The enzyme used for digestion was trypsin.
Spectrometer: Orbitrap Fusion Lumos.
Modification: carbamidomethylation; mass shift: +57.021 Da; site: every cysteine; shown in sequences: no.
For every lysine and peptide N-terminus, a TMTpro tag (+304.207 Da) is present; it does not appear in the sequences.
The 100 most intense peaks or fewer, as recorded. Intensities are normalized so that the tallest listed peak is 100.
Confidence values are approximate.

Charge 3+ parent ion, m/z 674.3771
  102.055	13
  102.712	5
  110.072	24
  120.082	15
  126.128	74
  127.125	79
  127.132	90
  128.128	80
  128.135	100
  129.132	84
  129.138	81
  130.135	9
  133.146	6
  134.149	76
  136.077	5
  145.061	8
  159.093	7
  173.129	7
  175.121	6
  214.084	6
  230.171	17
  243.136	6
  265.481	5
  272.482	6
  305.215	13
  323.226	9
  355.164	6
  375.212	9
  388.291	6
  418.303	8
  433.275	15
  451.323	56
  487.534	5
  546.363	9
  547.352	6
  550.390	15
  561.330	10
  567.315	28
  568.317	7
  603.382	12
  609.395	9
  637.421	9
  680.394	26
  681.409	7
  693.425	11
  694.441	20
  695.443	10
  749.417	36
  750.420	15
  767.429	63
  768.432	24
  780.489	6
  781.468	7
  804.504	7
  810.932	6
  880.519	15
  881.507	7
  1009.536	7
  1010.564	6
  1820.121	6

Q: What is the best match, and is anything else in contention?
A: {"FDLSIESSGSGSVK": "99%"}

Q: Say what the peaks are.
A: 102.055 [imm E] | 120.082 [imm F] | 126.128 [tag reporter] | 127.125 [tag reporter] | 127.132 [tag reporter] | 128.128 [tag reporter] | 128.135 [tag reporter] | 129.132 [tag reporter] | 129.138 [tag reporter] | 130.135 [tag reporter] | 133.146 [tag reporter] | 134.149 [tag reporter] | 145.061 [internal-SG] | 243.136 [internal-IE] | 305.215 [cleaved tag] | 451.323 [y1] | 550.390 [y2] | 567.315 [b2] | 568.317 [b2 isotope] | 637.421 [y3] | 680.394 [b3] | 694.441 [y4] | 695.443 [y4 isotope] | 749.417 [b4-H2O] | 750.420 [b4-H2O isotope] | 767.429 [b4] | 768.432 [b4 isotope] | 781.468 [y5] | 880.519 [b5] | 1009.536 [b6]

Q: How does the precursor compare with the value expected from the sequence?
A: The calculated m/z is 674.3731, so the error is +6.0 ppm.

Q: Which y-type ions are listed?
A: y1, y2, y3, y4 and y5.